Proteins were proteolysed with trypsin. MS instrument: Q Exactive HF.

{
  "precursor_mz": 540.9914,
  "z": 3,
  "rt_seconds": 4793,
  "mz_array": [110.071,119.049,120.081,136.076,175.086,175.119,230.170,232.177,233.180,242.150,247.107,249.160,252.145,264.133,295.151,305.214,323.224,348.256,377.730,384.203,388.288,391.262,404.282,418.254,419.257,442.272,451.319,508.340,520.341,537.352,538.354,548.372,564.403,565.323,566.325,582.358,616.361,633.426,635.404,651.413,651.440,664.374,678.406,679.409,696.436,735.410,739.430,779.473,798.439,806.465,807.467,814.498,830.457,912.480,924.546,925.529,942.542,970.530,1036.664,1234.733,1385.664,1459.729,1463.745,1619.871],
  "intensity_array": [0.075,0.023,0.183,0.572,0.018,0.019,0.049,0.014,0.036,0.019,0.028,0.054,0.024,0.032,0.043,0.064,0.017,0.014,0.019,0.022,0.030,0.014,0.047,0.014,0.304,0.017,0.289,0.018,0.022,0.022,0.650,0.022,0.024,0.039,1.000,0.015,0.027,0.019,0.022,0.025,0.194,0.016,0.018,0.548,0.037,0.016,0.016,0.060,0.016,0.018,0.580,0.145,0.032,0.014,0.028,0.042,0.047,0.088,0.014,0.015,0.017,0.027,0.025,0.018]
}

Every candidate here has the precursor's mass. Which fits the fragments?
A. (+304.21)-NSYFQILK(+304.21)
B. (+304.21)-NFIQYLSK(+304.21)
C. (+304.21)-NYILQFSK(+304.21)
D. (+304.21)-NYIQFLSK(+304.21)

B, i.e. (+304.21)-NFIQYLSK(+304.21). Matched b and y ions stand at 3 for A, 9 for B, 3 for C and 5 for D.

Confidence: 0.99
Assignments:
451.32  y1+
538.35  y2+
651.44  y3+
814.50  y4+
419.26  b1+
566.33  b2+
679.41  b3+
807.47  b4+
970.53  b5+
520.34  y2-H2O+
633.43  y3-H2O+
924.55  y5-H2O+
925.53  y5-NH3+
391.26  a1+
651.41  a3+
779.47  a4+
942.54  a5+
242.15  IQ internal
120.08  immonium F
136.08  immonium Y
305.21  tag ion